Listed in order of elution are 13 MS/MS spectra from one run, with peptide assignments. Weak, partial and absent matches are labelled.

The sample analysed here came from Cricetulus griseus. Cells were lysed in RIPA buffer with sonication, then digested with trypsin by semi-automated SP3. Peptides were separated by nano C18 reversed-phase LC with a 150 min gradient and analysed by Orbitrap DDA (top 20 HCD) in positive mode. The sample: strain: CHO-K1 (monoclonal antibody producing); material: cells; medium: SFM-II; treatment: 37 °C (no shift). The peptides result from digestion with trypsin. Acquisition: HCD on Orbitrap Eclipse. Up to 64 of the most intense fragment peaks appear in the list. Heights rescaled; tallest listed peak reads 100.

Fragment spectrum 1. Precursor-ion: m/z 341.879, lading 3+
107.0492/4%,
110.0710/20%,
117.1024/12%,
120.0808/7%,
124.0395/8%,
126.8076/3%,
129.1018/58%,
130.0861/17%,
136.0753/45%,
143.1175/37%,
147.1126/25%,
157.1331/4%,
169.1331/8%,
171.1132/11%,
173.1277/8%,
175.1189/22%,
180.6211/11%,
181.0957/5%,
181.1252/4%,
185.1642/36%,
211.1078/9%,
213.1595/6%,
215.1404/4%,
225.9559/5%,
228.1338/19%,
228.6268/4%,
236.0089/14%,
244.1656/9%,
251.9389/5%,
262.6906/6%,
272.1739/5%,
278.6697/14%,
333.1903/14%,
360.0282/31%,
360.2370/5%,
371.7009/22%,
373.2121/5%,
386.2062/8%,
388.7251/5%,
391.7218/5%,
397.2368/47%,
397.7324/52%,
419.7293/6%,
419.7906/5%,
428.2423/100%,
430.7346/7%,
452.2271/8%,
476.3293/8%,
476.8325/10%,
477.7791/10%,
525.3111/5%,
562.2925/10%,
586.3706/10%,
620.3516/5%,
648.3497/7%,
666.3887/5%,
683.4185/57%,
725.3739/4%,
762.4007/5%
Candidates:
  IVQPSRPVK (probable)
Calculated monoisotopic mass: 1022.6237 Da; Precursor neutral mass: 1022.615 Da; Stretches of unproven order: I1-V2, S5-V8
Explained peaks: 147.1126 y1, 586.3706 y5, 683.4185 y6, 213.1595 b2, 129.1018 y1-H2O, 130.0861 y1-NH3, 666.3887 y6-NH3, 397.2368 y7-H2O 2+, 397.7324 y7-NH3 2+, 185.1642 a2

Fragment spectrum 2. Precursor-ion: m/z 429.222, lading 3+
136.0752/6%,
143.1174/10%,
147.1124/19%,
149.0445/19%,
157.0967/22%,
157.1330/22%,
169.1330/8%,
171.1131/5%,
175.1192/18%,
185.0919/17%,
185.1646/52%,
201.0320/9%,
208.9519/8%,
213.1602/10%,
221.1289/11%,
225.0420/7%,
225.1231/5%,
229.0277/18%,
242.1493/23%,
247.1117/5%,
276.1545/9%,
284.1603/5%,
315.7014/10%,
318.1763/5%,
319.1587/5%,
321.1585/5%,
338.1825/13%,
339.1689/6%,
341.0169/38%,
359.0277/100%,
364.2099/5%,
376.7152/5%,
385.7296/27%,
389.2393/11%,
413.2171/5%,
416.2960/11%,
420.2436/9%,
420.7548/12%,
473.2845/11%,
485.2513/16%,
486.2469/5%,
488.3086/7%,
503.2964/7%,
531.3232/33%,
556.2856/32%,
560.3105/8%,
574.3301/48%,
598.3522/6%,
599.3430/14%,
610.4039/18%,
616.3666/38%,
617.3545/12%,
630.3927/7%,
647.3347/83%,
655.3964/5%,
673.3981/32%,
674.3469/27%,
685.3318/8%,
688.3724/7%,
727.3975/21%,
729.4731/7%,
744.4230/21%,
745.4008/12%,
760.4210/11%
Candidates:
  LKSGNTEAFYR (probable)
Calculated monoisotopic mass: 1284.6463 Da; Precursor neutral mass: 1284.644 Da; Stretches of unproven order: L1-T6
Explained peaks: 175.1192 y1, 338.1825 y2, 485.2513 y3, 556.2856 y4, 685.3318 y5, 321.1585 y2-NH3, 136.0752 imm(Y)
Probably co-isolated: SPVTNIAR/2 at m/z 429.24, with 185.0919 b2, 284.1603 b3, 473.2845 y4, 574.3301 y5, 673.3981 y6

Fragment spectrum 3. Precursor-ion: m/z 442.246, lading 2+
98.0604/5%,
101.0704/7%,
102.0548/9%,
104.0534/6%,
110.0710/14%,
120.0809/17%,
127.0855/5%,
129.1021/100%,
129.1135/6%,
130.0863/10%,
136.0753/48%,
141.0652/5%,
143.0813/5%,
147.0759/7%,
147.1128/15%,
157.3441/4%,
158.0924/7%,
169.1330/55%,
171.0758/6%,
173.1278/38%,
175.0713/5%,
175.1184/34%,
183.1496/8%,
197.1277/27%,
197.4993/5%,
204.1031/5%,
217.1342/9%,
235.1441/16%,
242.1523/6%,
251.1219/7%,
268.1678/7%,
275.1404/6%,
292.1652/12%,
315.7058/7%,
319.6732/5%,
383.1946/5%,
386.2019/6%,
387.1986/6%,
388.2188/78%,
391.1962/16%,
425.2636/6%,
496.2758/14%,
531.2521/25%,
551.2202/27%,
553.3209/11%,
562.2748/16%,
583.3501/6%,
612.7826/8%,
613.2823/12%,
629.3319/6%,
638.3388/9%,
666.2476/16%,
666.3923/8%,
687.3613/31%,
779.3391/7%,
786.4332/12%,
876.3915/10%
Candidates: no peptide assigned
Precursor neutral mass: 882.477 Da

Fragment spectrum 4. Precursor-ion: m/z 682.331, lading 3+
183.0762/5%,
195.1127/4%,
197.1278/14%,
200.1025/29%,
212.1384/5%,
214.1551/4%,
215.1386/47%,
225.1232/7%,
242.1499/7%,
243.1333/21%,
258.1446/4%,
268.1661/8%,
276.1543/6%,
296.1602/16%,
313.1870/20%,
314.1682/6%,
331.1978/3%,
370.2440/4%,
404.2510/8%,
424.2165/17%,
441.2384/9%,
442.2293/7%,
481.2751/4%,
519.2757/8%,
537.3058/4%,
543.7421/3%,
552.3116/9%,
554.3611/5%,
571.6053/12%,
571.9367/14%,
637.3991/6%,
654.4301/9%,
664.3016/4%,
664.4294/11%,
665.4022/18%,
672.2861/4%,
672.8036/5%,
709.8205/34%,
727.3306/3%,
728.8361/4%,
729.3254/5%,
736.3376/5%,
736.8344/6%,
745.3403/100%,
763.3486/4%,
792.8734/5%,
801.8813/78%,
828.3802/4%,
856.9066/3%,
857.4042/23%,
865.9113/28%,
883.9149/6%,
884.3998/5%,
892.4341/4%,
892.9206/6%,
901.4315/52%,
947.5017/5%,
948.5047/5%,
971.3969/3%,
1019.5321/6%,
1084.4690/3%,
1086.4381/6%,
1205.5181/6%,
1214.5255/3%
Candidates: unidentified
Precursor neutral mass: 2043.971 Da
A peptide near this m/z would explain some peaks: ELAQIAGRPTEDEDDKEK/3 at m/z 681.99, with 243.1333 b2, 276.1543 y2, 404.2510 y3, 442.2293 b4, 519.2757 y4, 763.3486 y6, 1205.5181 y10

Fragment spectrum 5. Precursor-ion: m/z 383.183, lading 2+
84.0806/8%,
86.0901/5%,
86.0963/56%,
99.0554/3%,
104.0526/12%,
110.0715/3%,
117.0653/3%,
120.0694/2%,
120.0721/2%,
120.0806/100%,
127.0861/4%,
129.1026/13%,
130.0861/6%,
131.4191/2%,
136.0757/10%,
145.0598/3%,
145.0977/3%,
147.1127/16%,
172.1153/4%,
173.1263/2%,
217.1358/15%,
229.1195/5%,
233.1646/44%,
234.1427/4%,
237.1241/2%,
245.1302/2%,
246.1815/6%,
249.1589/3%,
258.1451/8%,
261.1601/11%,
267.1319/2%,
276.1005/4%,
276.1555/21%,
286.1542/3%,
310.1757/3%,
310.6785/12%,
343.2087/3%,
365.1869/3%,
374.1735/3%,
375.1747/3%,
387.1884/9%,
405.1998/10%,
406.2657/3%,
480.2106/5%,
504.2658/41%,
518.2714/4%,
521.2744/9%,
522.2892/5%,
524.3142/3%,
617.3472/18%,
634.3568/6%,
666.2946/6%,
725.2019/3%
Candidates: not identified
Precursor neutral mass: 764.351 Da

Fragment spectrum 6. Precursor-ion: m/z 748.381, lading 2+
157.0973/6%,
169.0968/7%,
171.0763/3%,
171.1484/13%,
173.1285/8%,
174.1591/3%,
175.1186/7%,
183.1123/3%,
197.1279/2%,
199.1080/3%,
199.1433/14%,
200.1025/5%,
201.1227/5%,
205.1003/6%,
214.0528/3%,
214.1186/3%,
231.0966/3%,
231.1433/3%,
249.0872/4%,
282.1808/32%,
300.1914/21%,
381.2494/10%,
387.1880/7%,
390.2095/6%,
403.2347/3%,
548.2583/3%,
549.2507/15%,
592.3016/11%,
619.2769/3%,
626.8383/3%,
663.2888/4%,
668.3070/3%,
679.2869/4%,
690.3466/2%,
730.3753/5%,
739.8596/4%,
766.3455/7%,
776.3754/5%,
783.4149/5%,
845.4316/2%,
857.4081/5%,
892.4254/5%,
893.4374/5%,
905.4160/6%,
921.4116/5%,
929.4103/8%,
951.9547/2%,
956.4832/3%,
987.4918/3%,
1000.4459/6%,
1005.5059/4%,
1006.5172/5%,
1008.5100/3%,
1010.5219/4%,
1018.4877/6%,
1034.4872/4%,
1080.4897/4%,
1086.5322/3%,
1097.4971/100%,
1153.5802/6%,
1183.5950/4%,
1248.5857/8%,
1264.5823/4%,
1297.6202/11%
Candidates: none found
Precursor neutral mass: 1494.747 Da

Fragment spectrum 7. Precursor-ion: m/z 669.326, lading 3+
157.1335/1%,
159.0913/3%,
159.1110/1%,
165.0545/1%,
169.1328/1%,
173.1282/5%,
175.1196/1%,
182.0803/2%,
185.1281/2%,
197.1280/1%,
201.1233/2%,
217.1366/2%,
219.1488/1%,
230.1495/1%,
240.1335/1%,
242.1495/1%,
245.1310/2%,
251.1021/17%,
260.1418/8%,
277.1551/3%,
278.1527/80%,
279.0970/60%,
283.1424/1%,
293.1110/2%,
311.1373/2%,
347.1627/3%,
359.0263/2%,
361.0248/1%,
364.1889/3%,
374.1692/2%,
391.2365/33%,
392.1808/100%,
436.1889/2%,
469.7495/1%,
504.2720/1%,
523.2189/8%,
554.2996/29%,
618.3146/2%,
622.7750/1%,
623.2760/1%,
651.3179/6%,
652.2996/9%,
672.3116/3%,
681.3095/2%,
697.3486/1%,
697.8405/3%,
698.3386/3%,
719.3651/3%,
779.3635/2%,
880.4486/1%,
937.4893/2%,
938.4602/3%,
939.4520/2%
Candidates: unidentified
Precursor neutral mass: 2004.956 Da

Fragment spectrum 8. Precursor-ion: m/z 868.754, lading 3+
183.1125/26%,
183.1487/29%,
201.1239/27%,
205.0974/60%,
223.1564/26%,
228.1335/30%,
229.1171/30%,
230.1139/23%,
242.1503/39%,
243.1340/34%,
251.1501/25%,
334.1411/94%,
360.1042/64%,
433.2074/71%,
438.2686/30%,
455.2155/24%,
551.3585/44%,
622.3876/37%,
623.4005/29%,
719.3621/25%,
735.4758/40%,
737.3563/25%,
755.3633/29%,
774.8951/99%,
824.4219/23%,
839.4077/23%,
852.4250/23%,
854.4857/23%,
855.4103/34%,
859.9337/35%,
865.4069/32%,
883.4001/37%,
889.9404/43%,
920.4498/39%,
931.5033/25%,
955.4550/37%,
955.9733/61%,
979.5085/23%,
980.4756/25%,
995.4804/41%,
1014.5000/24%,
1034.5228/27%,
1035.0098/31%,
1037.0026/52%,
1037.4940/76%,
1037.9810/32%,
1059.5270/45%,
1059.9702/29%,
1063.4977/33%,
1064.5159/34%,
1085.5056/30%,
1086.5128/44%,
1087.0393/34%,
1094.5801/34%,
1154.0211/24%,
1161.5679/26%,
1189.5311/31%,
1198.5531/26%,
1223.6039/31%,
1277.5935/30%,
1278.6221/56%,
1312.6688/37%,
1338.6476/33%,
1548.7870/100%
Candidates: not identified
Precursor neutral mass: 2603.240 Da

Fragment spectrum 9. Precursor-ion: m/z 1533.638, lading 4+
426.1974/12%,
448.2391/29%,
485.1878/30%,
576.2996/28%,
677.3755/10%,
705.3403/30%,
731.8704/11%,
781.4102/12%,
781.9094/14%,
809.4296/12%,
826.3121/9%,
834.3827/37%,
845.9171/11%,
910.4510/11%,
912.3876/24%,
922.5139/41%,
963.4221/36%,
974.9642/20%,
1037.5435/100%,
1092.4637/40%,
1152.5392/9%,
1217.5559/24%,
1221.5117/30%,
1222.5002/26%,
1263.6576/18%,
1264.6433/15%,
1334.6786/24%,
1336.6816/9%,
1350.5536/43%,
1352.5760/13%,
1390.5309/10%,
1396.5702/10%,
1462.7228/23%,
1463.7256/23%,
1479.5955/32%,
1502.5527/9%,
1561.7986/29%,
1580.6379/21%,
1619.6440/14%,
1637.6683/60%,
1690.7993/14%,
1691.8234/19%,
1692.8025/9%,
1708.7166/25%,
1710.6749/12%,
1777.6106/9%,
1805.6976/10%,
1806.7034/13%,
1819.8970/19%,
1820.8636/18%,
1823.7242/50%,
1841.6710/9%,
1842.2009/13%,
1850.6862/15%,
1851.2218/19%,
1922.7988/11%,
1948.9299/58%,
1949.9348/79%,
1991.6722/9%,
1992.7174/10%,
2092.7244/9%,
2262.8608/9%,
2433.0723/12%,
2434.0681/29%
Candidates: not identified
Precursor neutral mass: 6130.523 Da

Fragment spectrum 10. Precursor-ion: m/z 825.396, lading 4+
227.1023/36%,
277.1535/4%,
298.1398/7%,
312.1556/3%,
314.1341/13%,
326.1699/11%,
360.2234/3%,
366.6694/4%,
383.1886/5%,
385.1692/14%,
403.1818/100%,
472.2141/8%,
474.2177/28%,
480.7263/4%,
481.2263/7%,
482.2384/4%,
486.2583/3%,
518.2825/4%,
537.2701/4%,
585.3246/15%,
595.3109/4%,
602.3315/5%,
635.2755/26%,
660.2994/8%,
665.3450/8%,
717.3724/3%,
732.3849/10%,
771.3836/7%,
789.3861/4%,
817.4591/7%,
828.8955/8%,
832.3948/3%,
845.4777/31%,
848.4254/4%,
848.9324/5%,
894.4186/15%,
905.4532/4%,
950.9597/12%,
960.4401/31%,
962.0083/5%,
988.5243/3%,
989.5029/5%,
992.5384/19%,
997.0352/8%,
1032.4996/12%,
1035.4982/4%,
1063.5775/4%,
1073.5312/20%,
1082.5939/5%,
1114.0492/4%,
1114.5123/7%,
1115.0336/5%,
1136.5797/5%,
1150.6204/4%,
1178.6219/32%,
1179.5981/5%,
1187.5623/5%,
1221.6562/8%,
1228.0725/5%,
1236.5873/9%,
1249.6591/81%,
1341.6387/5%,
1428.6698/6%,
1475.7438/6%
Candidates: none found
Precursor neutral mass: 3297.555 Da

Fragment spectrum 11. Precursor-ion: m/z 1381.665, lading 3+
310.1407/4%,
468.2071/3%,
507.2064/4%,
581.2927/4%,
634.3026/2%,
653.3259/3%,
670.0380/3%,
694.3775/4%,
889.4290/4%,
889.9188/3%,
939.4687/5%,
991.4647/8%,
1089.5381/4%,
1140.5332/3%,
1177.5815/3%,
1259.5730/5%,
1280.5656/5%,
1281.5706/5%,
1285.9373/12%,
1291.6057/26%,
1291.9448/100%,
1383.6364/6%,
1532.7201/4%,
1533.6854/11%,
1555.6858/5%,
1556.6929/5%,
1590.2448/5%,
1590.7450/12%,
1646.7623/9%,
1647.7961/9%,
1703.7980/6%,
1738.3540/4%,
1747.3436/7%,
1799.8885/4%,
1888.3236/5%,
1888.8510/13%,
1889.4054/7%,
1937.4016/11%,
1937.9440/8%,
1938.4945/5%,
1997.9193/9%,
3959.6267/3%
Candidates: no reliable match
Precursor neutral mass: 4141.973 Da

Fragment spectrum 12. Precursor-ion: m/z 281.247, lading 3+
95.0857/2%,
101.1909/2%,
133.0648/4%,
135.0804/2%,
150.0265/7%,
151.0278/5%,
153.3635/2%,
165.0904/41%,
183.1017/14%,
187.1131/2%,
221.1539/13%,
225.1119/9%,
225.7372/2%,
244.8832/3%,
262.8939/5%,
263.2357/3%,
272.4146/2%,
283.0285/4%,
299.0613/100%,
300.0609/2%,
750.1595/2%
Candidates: not identified
Precursor neutral mass: 840.719 Da

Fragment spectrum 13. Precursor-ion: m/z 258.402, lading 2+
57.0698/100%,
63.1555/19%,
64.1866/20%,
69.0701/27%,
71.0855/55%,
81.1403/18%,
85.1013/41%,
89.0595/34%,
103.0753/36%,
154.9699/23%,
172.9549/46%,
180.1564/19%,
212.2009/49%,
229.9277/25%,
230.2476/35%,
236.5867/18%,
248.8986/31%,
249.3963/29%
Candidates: not identified
Precursor neutral mass: 514.789 Da